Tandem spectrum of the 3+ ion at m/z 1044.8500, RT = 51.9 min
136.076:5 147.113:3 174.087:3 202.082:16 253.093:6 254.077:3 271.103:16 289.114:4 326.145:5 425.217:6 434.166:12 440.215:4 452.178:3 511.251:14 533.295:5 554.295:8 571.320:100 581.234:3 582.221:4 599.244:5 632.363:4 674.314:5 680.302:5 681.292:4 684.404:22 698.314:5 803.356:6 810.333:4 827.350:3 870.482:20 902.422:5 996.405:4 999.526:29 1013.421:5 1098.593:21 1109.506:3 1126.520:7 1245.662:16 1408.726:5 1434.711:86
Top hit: [Acetyl]-EVDQQLLSVQTRNSSC[Carbamidomethyl]FVEWIPNNVK
Match probability: 0.90
Modified residues: acetylation on the N-terminus and carbamidomethylation on C16 | Elemental formula: C136H214N38O45S | Calculated mass: 3131.5346 Da | Precursor error: -2.1 ppm | Cleavages seen: 7 of 25 | Neutral mass: 3131.528 Da | Residues the ladder does not order: E1-C16, P22-V25
Labelled peaks:
mz,ion
147.113,y1
174.087,int(NS-CO)
202.082,int(NS)
271.103,int(NSS-H2O)
289.114,int(NSS)
326.145,int(PNN)
425.217,int(PNNV)
554.295,y5-NH3
571.320,y5
684.404,y6
870.482,y7
999.526,y8
1098.593,y9
1245.662,y10

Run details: The sample was obtained from Homo sapiens. Digested with trypsin. Precursor fragmentation: HCD.